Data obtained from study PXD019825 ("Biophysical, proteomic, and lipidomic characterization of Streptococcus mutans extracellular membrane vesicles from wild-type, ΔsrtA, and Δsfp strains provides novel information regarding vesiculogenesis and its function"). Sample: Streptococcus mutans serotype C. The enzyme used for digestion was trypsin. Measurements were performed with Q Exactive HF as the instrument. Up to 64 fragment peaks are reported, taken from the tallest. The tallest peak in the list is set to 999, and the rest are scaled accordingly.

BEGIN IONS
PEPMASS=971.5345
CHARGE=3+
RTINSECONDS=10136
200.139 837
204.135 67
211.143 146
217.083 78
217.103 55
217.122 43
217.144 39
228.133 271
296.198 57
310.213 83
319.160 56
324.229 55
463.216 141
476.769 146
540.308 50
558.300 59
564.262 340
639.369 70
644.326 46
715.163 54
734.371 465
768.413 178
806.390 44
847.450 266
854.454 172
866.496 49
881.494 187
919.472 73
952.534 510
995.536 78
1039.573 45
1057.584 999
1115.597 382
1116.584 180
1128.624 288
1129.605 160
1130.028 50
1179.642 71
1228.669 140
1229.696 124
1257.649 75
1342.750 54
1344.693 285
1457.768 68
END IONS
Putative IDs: {"NIPVITEVELAYLISEAPIIGITGSN[Deamidated]GK": 0.98}
Mods: deamidation on N26; Chemical formula: C132H218N30O43; Monoisotopic mass: 2911.5794 Da; Mass error: +0.8 ppm; Matched intensity: 65%; Protein's organism: Streptococcus mutans
Fragment matches:
200.139 a2
204.135 y2
211.143 internal-IP
217.083 internal-SE
228.133 b2
310.213 internal-IPV
319.160 y3
324.229 internal-PII
463.216 y5
564.262 y6
639.369 internal-PVITEV
734.371 y8
847.450 y9
866.496 b8
995.536 b9
1039.573 y11-H2O
1057.584 y11
1128.624 y12
1129.605 y22-NH3(2+)
1179.642 b11
1257.649 y13
1344.693 y14
1457.768 y15